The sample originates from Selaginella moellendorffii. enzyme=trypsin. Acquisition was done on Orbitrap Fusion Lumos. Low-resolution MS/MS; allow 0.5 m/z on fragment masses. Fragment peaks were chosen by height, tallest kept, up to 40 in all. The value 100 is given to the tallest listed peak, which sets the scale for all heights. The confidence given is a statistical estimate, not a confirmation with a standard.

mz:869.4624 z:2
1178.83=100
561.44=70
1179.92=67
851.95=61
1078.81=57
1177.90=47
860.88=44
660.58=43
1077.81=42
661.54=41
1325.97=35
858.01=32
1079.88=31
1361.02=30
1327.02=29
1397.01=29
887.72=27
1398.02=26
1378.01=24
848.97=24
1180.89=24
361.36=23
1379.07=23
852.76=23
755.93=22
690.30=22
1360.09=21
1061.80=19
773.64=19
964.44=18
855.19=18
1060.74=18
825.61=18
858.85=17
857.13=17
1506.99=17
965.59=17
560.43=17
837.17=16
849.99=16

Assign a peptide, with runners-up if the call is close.
* DLIAFTW[+3.9949]NIVTVEGR (90%)

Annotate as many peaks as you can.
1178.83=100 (y10)
561.44=70 (y5)
1179.92=67 (y10 M+1)
851.95=61 (?)
1078.81=57 (b9)
1177.90=47 (b10)
860.88=44 (precursor-H2O++)
660.58=43 (y6)
1077.81=42 (y9)
661.54=41 (?)
1325.97=35 (y11)
858.01=32 (?)
1079.88=31 (b9 M+1)
1361.02=30 (?)
1327.02=29 (y11 M+1)
1397.01=29 (y12)
887.72=27 (y8)
1398.02=26 (y12 M+1)
1378.01=24 (b12)
848.97=24 (?)
1180.89=24 (?)
361.36=23 (y3)
1379.07=23 (b12 M+1)
852.76=23 (?)
755.93=22 (?)
690.30=22 (y12-H2O++)
1360.09=21 (?)
1061.80=19 (b9-NH3)
773.64=19 (y7)
964.44=18 (?)
855.19=18 (?)
1060.74=18 (b9-H2O or y9-NH3)
825.61=18 (?)
858.85=17 (?)
857.13=17 (?)
1506.99=17 (b13)
965.59=17 (?)
560.43=17 (b5)
837.17=16 (?)
849.99=16 (?)

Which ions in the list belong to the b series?
b5, b9, b10, b12 and b13.

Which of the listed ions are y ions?
y3, y5, y6, y7, y8, y9, y10, y11 and y12.